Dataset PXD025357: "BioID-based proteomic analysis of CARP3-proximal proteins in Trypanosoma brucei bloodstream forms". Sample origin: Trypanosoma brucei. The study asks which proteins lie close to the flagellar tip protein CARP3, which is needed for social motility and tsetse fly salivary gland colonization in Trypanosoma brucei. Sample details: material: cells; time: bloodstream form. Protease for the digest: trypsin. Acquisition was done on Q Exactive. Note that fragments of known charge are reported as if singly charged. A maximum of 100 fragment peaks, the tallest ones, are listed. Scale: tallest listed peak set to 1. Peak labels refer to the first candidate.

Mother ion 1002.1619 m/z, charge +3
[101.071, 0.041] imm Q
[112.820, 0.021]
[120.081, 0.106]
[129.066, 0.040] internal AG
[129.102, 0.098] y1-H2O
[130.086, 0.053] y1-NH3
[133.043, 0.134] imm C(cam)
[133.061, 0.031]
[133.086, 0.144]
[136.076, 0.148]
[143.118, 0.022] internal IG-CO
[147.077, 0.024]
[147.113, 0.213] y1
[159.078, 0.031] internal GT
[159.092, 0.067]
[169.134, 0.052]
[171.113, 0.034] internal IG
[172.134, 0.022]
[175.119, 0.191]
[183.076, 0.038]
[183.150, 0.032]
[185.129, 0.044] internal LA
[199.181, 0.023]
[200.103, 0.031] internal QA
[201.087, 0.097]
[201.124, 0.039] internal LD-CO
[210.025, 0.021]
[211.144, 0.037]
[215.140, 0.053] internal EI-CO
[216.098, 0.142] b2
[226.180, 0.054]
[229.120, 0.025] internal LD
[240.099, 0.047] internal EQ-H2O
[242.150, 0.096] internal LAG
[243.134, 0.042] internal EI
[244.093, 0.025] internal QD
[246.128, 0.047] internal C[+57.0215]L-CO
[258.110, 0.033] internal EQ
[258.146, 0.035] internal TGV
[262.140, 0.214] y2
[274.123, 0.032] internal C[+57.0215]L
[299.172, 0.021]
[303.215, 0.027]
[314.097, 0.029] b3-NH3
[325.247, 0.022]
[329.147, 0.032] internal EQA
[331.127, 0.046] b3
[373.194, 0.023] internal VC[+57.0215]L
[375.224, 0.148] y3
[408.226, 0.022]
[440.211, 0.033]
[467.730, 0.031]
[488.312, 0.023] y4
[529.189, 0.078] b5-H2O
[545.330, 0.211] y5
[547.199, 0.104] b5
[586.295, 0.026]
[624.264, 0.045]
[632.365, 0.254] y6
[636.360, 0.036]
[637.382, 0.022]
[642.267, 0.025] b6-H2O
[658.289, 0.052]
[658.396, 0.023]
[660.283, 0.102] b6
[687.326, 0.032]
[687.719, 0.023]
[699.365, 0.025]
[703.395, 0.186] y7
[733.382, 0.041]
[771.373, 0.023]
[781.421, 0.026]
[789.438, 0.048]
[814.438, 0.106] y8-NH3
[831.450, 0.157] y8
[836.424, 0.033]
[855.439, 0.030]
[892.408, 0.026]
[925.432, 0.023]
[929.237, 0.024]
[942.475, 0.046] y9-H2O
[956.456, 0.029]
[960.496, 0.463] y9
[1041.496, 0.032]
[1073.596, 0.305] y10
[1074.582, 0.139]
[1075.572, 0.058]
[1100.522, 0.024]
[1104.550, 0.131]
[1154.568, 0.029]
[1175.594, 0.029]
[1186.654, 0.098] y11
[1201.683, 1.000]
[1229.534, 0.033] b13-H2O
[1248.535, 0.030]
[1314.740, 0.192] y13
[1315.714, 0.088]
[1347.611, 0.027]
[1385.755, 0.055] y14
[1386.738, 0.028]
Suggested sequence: SQDSEIGDGTTGVVC[+57.0215]LAGALLEQASGLLDK [firm]
Modified residues: carbamidomethylation on C15; Monoisotopic mass: 3003.4707 Da; Error: -2.3 ppm; Bond coverage: 17 of 29; Protein match: T-complex protein 1 subunit epsilon (Tb11.01.5860, Q382B2); Protein positions: 93-122; Measured neutral mass: 3003.464 Da; Order not fixed by the main ion series: S1-Q2, S4-E5, G7-L16, G18-A19